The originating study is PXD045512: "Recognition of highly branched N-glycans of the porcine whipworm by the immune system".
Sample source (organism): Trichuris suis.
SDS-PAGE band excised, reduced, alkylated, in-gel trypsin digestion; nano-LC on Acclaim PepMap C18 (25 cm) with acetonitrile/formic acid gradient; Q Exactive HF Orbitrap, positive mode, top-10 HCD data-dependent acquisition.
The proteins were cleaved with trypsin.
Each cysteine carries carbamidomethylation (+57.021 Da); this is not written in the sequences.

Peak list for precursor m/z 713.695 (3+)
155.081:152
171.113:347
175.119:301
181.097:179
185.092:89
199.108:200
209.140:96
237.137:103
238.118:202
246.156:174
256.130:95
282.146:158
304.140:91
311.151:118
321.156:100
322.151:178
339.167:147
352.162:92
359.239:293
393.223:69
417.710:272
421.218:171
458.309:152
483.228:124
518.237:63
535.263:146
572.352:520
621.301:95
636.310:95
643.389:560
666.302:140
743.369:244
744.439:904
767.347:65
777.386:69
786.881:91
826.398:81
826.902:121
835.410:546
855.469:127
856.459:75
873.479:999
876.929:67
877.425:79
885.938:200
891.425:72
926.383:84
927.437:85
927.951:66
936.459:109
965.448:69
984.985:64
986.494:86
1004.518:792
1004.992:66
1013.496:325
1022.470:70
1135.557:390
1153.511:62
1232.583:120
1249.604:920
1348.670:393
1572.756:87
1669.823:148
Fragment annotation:
  175.12 y1 +R
  246.16 y2 +A
  359.24 y3 +L
  458.31 y4 +V
  572.35 y5 +N
  643.39 y6 +A
  744.44 y7 +T
  873.48 y8 +E
  1249.60 y11 +NMM
  1348.67 y12 +V
  743.37 y13²⁺ +H
  1572.76 y14 +S
  786.88 y14²⁺
  1669.82 y15 +P
  835.41 y15²⁺
  885.94 y16²⁺ +T
  936.46 y17²⁺ +T
  984.99 y18²⁺ +P
  1013.50 y19²⁺ +G
  171.11 b2 +IG
  1004.52 b10
  1135.56 b11 +M
  855.47 y8-H2O
  856.46 y8-NH3
  1232.58 y11-NH3
  826.90 y15-NH3²⁺
  876.93 y16-H2O²⁺
  877.43 y16-NH3²⁺
  927.95 y17-NH3²⁺
  1004.99 y19-NH3²⁺
  155.08 internal GP
  181.10 internal PT-H2O
  185.09 internal PS
  199.11 internal PT
  209.14 internal HV-CO
  237.14 internal HV
  238.12 internal GPT-H2O
  256.13 internal GPT
  304.14 internal PSH-H2O
  322.15 internal PSH
  421.22 internal PSHV
  535.26 internal PSHVN
  621.30 internal PTTPSH
  666.30 internal PSHVNM
Top candidate: IGPTTPSHVNMMETANVLAR
Reliability: firm, 99%
Other candidates: none found
Modified residues: none; Calculated mass: 2138.0612 Da; Matched intensity: 85%; Bond coverage: 19 of 19; Taxon: Trichuris suis